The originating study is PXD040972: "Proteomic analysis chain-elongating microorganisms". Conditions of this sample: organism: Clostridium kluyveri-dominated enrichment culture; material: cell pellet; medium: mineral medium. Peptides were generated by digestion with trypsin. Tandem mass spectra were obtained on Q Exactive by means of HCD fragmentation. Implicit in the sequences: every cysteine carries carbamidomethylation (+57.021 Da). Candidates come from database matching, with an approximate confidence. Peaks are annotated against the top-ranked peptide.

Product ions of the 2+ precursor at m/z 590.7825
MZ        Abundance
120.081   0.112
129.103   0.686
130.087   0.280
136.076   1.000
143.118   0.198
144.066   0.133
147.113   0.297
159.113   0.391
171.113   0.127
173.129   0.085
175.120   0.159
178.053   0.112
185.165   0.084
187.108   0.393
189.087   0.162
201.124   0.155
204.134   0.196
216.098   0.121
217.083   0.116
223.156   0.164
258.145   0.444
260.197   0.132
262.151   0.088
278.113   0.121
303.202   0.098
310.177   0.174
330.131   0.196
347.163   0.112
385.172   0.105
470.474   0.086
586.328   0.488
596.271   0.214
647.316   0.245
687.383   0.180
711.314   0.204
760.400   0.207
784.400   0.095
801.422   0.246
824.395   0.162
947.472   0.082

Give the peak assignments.
m/z 175.120: y1
m/z 262.151: y2
m/z 586.328: y5
m/z 687.383: y6
m/z 801.422: y7
m/z 217.083: b2
m/z 784.400: y7-NH3
m/z 947.472: y8-NH3
m/z 189.087: a2
m/z 136.076: Y immonium

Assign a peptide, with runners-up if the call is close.
DTYNTPLNSR, 99%

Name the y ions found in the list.
y1, y2, y5, y6 and y7.

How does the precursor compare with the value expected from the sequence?
Error -1.3 ppm vs. calculated m/z 590.7833.